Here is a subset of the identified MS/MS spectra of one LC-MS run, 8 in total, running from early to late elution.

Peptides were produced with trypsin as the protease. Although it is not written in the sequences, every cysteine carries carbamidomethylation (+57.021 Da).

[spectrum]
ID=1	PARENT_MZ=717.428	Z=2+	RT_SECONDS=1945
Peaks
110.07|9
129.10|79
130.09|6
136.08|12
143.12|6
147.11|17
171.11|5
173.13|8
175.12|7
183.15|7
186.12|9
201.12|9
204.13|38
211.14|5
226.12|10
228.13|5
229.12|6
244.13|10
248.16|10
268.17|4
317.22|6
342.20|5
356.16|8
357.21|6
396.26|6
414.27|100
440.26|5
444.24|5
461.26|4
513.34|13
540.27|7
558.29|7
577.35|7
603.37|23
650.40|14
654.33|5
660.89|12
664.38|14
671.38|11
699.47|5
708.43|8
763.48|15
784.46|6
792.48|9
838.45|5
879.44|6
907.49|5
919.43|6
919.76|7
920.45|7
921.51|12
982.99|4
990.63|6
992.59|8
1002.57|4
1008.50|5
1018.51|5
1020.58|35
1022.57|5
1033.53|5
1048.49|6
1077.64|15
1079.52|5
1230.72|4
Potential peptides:
* LDKSNIIHVPIGK, 99%
Share of listed intensity explained: 74%
Observed mass: 1432.841 Da
Residues the ladder does not order: none
Annotated peaks:
| m/z | ion |
|---|---|
| 147.11 | y(1) +K |
| 204.13 | y(2) +G |
| 317.22 | y(3) +I |
| 414.27 | y(4) +P |
| 513.34 | y(5) +V |
| 650.40 | y(6) +H |
| 763.48 | y(7) +I |
| 1077.64 | y(10) +SNI |
| 603.37 | y(11)²⁺ +K |
| 660.89 | y(12)²⁺ +D |
| 229.12 | b(2) +LD |
| 357.21 | b(3) +K |
| 444.24 | b(4) +S |
| 558.29 | b(5) +N |
| 671.38 | b(6) +I |
| 784.46 | b(7) +I |
| 921.51 | b(8) +H |
| 461.26 | b(8)²⁺ |
| 1020.58 | b(9) +V |
| 1230.72 | b(11) +PI |
| 129.10 | y(1)-H2O |
| 130.09 | y(1)-NH3 |
| 186.12 | y(2)-H2O |
| 396.26 | y(4)-H2O |
| 1002.57 | b(9)-H2O |
| 201.12 | a(2) |
| 992.59 | a(9) |
| 708.43 | parent-H2O²⁺ |
| 143.12 | internal-IG-CO |
| 171.11 | internal-IG |
| 183.15 | internal-PI-CO |
| 211.14 | internal-PI |
| 228.13 | internal-NI |
| 244.13 | internal-DK |
| 268.17 | internal-PIG |
| 110.07 | imm(H) |

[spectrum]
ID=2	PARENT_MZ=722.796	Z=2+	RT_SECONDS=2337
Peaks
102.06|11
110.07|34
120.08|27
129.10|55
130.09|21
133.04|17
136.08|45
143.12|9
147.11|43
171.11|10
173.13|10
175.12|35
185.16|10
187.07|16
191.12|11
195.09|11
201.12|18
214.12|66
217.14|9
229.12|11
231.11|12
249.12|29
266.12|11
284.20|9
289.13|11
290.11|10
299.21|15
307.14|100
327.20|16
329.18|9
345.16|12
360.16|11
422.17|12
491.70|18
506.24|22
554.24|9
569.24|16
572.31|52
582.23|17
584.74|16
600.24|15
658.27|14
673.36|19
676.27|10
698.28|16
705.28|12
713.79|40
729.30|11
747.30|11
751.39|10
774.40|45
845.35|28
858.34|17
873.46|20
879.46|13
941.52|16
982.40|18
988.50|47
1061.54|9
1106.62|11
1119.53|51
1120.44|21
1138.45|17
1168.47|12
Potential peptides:
* EFGEHFEFDCK, 99%
Share of listed intensity explained: 49%
Source protein: Mucin-2 (MUC2, Q02817)
Location: 4936-4946
Observed mass: 1443.577 Da
Residues the ladder does not order: G3-E4
Annotated peaks:
| m/z | ion |
|---|---|
| 147.11 | y(1) +K |
| 307.14 | y(2) +C |
| 422.17 | y(3) +D |
| 569.24 | y(4) +F |
| 698.28 | y(5) +E |
| 845.35 | y(6) +F |
| 982.40 | y(7) +H |
| 491.70 | y(7)²⁺ |
| 1168.47 | y(9) +GE |
| 584.74 | y(9)²⁺ |
| 658.27 | y(10)²⁺ +F |
| 600.24 | b(5) |
| 747.30 | b(6) +F |
| 1138.45 | b(9) +EFD |
| 129.10 | y(1)-H2O |
| 130.09 | y(1)-NH3 |
| 289.13 | y(2)-H2O |
| 290.11 | y(2)-NH3 |
| 582.23 | b(5)-H2O |
| 729.30 | b(6)-H2O |
| 858.34 | b(7)-H2O |
| 1120.44 | b(9)-H2O |
| 102.06 | a(1) |
| 249.12 | a(2) |
| 713.79 | parent-H2O²⁺ |
| 187.07 | internal-GE |
| 110.07 | imm(H) |
| 120.08 | imm(F) |
| 133.04 | imm(C(cam)) |
Further peaks fit a co-eluting peptide: GGVIMDVTTPEQAK (2+), giving b(3) 214.12, b(4) 327.20, y(7) 774.40, y(8) 873.46, y(9) 988.50, y(10) 1119.53

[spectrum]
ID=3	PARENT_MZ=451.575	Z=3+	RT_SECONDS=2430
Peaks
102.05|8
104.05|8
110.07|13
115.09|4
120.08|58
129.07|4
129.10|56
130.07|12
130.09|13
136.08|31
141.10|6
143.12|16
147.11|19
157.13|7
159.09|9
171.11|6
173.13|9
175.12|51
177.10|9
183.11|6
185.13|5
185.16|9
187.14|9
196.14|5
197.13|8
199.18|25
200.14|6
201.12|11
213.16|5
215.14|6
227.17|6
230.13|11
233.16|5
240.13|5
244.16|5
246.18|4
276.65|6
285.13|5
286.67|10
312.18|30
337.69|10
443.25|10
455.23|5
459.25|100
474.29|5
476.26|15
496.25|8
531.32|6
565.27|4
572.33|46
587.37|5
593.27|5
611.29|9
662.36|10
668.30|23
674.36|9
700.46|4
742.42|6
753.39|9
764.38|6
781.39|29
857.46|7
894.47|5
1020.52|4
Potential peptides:
* KGFYDGLIFHR, 99%
Share of listed intensity explained: 59%
Observed mass: 1351.703 Da
Residues the ladder does not order: K1-F3
Annotated peaks:
| m/z | ion |
|---|---|
| 175.12 | y(1) +R |
| 312.18 | y(2) +H |
| 459.25 | y(3) +F |
| 230.13 | y(3)²⁺ |
| 572.33 | y(4) +I |
| 286.67 | y(4)²⁺ |
| 857.46 | y(7) +DGL |
| 1020.52 | y(8) +Y |
| 496.25 | b(4) |
| 611.29 | b(5) +D |
| 668.30 | b(6) +G |
| 781.39 | b(7) +L |
| 894.47 | b(8) +I |
| 593.27 | b(5)-H2O |
| 753.39 | a(7) |
| 143.12 | internal-GL-CO |
| 171.11 | internal-GL |
| 199.18 | internal-LI-CO |
| 227.17 | internal-LI |
| 285.13 | internal-FH |
| 110.07 | imm(H) |
| 120.08 | imm(F) |
| 136.08 | imm(Y) |

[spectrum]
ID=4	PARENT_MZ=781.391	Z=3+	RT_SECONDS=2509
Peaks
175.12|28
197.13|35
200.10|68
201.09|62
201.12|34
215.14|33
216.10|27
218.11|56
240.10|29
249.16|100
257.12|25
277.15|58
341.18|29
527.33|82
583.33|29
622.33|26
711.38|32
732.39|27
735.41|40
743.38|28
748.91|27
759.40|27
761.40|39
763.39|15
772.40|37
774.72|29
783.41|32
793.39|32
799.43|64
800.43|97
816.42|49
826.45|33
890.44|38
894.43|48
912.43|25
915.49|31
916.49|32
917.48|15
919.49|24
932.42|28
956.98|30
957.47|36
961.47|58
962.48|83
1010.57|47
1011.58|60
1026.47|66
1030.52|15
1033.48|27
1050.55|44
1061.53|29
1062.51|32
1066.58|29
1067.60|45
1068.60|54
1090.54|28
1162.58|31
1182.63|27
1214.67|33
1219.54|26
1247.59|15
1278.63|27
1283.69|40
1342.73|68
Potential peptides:
* VSHANILSIDTTEAESM(+15.99)PGVVR, 90%
Share of listed intensity explained: 21%
Observed mass: 2341.151 Da
Residues the ladder does not order: V1-N5, S8-D10, S16-M17, P18-V21
Annotated peaks:
| m/z | ion |
|---|---|
| 175.12 | y(1) +R |
| 527.33 | y(5) |
| 761.40 | y(7) +SM(+15.99) |
| 890.44 | y(8) +E |
| 961.47 | y(9) +A |
| 1090.54 | y(10) +E |
| 917.48 | y(17)²⁺ |
| 622.33 | b(6) |
| 735.41 | b(7) +L |
| 1050.55 | b(10) +SID |
| 743.38 | y(7)-H2O |
| 826.45 | y(8)-CH4SO |
| 1026.47 | b(20)-NH3²⁺ |

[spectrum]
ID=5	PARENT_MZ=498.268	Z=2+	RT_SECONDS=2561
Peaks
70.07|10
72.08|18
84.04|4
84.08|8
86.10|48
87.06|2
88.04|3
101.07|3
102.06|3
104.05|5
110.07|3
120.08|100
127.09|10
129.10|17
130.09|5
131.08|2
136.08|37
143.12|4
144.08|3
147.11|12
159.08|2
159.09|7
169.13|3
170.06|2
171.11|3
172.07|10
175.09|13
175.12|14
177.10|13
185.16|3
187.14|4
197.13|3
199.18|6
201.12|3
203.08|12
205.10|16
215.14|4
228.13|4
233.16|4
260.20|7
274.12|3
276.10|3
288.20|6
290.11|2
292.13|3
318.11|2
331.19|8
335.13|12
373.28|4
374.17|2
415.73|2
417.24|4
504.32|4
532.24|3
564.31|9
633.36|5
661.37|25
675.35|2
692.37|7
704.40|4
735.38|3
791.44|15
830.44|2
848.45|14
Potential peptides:
* FGSAEMLLK, 90%
Share of listed intensity explained: 52%
Observed mass: 994.521 Da
Residues the ladder does not order: none
Annotated peaks:
| m/z | ion |
|---|---|
| 147.11 | y(1) +K |
| 260.20 | y(2) +L |
| 373.28 | y(3) +L |
| 504.32 | y(4) +M |
| 633.36 | y(5) +E |
| 704.40 | y(6) +A |
| 791.44 | y(7) +S |
| 848.45 | y(8) +G |
| 205.10 | b(2) +FG |
| 292.13 | b(3) +S |
| 129.10 | y(1)-H2O |
| 130.09 | y(1)-NH3 |
| 830.44 | y(8)-H2O |
| 415.73 | y(8)-H2O²⁺ |
| 274.12 | b(3)-H2O |
| 177.10 | a(2) |
| 131.08 | internal-SA-CO |
| 159.08 | internal-SA |
| 374.17 | internal-EML |
| 84.04 | imm(E-H2O) |
| 84.08 | imm(K-NH3) |
| 86.10 | imm(L/I) |
| 102.06 | imm(E) |
| 104.05 | imm(M) |
| 120.08 | imm(F) |

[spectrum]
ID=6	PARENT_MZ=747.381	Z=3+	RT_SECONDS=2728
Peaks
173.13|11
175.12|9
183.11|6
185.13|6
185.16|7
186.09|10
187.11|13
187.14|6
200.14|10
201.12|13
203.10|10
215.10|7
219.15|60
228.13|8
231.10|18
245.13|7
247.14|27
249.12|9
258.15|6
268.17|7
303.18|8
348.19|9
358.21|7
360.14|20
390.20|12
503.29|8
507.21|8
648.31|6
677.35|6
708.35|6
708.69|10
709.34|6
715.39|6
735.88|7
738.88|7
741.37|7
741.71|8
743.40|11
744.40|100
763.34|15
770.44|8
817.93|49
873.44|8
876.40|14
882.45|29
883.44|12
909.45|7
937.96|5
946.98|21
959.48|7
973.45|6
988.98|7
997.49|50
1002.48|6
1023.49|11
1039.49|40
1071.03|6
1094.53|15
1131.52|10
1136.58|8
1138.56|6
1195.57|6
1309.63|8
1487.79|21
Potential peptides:
* VFTEEFPYTEARPAVINEK, 99%
Share of listed intensity explained: 62%
Observed mass: 2239.121 Da
Residues the ladder does not order: P7-R12, P13-V15, N17-K19
Annotated peaks:
| m/z | ion |
|---|---|
| 390.20 | y(3) +NEK |
| 503.29 | y(4) +I |
| 770.44 | y(7) +PAV |
| 1487.79 | y(13) |
| 744.40 | y(13)²⁺ |
| 817.93 | y(14)²⁺ +F |
| 882.45 | y(15)²⁺ +E |
| 946.98 | y(16)²⁺ +E |
| 997.49 | y(17)²⁺ +T |
| 1071.03 | y(18)²⁺ +F |
| 247.14 | b(2) +VF |
| 348.19 | b(3) +T |
| 258.15 | y(2)-H2O |
| 735.88 | y(13)-NH3²⁺ |
| 873.44 | y(15)-H2O²⁺ |
| 937.96 | y(16)-H2O²⁺ |
| 988.98 | y(17)-NH3²⁺ |
| 219.15 | a(2) |
| 741.37 | parent-H2O³⁺ |
| 741.71 | parent-NH3³⁺ |
| 200.14 | internal-IN-CO |
| 203.10 | internal-TE-CO |
| 228.13 | internal-IN |
| 231.10 | internal-TE |
| 245.13 | internal-FP |
| 249.12 | internal-FT |
| 268.17 | internal-PAV |
| 360.14 | internal-TEE |
| 507.21 | internal-FTEE |

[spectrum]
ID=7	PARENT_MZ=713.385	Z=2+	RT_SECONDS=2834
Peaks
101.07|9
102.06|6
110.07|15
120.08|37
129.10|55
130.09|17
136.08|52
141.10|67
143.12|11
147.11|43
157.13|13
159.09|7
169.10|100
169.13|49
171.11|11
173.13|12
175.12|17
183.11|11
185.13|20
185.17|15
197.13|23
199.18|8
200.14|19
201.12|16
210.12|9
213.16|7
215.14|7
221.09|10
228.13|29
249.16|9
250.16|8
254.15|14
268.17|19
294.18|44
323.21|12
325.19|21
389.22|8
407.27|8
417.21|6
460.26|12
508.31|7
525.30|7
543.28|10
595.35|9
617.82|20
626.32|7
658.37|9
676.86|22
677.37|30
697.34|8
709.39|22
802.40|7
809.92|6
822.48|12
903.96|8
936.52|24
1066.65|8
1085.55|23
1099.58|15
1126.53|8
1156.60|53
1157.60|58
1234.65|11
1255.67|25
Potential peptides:
* QVIPSVYTYVEK, 90%
Share of listed intensity explained: 24%
Observed mass: 1424.755 Da
Residues the ladder does not order: Q1-V2, P4-S5, Y7-E11
Annotated peaks:
| m/z | ion |
|---|---|
| 147.11 | y(1) +K |
| 802.40 | y(6) |
| 1085.55 | y(9) +PSV |
| 543.28 | y(9)²⁺ |
| 228.13 | b(2) +QV |
| 525.30 | b(5) +IPS |
| 129.10 | y(1)-H2O |
| 130.09 | y(1)-NH3 |
| 210.12 | b(2)-H2O |
| 323.21 | b(3)-H2O |
| 101.07 | a(1) |
| 200.14 | a(2) |
| 102.06 | imm(E) |
| 136.08 | imm(Y) |

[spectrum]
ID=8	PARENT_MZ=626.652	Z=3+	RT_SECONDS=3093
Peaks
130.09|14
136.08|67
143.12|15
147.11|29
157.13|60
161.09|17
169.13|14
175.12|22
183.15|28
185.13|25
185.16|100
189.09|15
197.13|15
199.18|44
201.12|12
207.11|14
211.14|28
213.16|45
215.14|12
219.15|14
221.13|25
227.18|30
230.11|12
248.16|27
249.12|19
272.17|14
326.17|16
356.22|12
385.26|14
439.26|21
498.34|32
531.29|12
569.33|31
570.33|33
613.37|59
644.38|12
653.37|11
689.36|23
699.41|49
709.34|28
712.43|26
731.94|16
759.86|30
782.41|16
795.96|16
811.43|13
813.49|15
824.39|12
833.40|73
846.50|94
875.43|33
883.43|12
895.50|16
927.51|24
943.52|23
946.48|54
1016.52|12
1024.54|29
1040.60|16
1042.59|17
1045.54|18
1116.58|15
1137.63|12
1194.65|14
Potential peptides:
* IVFSAEDAVEWAARGEK, 90%
Share of listed intensity explained: 23%
Observed mass: 1876.934 Da
Residues the ladder does not order: I1-V2, S4-D7, E10-E16
Annotated peaks:
| m/z | ion |
|---|---|
| 147.11 | y(1) +K |
| 946.48 | y(8) |
| 1045.54 | y(9) +V |
| 1116.58 | y(10) +A |
| 759.86 | y(14)²⁺ |
| 213.16 | b(2) +IV |
| 833.40 | b(8) |
| 130.09 | y(1)-NH3 |
| 824.39 | y(15)-H2O²⁺ |
| 185.16 | a(2) |